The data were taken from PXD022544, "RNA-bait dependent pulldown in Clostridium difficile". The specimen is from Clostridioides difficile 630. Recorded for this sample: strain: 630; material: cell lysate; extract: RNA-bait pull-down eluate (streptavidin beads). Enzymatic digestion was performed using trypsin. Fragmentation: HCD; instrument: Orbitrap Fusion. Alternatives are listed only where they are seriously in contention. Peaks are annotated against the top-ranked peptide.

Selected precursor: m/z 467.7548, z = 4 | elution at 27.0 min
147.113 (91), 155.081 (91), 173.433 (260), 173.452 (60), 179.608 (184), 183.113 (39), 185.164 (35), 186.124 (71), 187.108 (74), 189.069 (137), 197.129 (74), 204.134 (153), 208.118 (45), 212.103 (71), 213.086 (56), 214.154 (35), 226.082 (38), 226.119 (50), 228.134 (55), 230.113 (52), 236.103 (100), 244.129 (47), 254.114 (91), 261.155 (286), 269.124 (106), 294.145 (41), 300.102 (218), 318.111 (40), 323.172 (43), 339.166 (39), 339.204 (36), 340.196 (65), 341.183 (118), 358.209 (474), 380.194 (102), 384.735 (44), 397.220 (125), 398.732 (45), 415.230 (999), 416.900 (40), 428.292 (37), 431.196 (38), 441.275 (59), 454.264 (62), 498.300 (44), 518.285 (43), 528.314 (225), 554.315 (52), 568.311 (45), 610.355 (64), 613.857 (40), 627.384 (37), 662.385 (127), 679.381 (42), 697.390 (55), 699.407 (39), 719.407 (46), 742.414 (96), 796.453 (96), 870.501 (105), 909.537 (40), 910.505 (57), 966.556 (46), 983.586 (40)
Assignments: 147.113 y1, 155.081 int. GP, 179.608 y4²⁺, 186.124 y2-H2O, 187.108 y2-NH3, 204.134 y2, 208.118 y5²⁺, 212.103 int. NP, 213.086 int. PD, 228.134 int. IN, 244.129 y3-NH3, 254.114 b2-CH4SO, 261.155 y3, 269.124 int. GPGG, 300.102 b2-H2O, 318.111 b2, 340.196 y4-H2O, 341.183 y4-NH3, 358.209 y4, 415.230 y5, 431.196 b3, 454.264 int. PDKI, 528.314 y6, 610.355 y7-NH3, 613.857 y12²⁺, 627.384 y7, 662.385 y13²⁺, 697.390 int. PDKIKD, 719.407 y14²⁺, 742.414 y8, 870.501 y9, 966.556 y10-NH3, 983.586 y10
Proposed peptide: (+42.01)-M(+15.99)QINPDKIKDVIGPGGK (0.90)
Formula: C81H138N22O26S; Monoisotopic mass: 1866.9873 Da; Mass error: +1.5 ppm; Explained intensity: 69%; Backbone bonds with an ion: 14 of 16